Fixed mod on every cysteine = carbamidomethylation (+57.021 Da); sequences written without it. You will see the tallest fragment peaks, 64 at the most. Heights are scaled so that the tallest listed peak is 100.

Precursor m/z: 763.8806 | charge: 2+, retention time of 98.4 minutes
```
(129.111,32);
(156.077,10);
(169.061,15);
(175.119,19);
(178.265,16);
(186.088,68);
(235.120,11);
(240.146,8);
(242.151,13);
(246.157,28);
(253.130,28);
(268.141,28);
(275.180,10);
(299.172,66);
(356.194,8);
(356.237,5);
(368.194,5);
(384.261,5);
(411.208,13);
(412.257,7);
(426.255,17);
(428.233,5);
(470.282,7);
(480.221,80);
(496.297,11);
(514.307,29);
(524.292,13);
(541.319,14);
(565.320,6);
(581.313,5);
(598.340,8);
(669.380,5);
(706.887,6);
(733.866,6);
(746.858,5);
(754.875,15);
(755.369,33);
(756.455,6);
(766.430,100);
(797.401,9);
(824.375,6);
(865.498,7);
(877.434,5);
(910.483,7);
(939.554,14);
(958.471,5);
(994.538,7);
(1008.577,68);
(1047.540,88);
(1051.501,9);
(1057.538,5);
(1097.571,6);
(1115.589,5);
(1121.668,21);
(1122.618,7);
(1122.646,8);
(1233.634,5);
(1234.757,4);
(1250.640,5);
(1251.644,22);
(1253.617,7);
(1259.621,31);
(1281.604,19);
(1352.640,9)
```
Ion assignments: y1 = 175.119, a2 = 240.146, y2 = 246.157, b2 = 268.141, b4 = 480.221, precursor-18(2+) = 754.875, precursor-17(2+) = 755.369, y6 = 797.401, b7 = 877.434, y7 = 910.483, y8 = 1047.540, a10 = 1253.617, y10 = 1259.621, b10 = 1281.604, b11 = 1352.640
ID: (-17.03)-QRPDHLFFQEAR
How sure: secure
Precursor error: +2.6 ppm
Intensity explained: 34%
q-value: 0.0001
From protein: Probable oxidoreductase protein (RHE_CH01593, Q2K9U1)
Location: 181-192
Observed mass: 1525.747 Da
Residues the ladder does not order: Q1-R2, P3-D4, F8-E10

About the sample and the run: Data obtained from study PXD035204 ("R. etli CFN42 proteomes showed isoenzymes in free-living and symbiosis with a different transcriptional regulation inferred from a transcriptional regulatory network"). The sample originates from Rhizobium etli CFN 42. Cells lysed in urea/CHAPS, reduced, alkylated with IAA, ethanol-precipitated, lysines chemically acetylated, trypsin-digested, SDC removed; nano-LC-MS/MS on Orbitrap, MaxQuant label-free identification. Recorded for this sample: strain: CFN42; material: free-living cells; setting: free-living culture; time: 6 h growth; medium: minimal medium with ammonium chloride and succinate. Proteins were cut into peptides with trypsin. Recorded with HCD fragmentation (instrument: LTQ).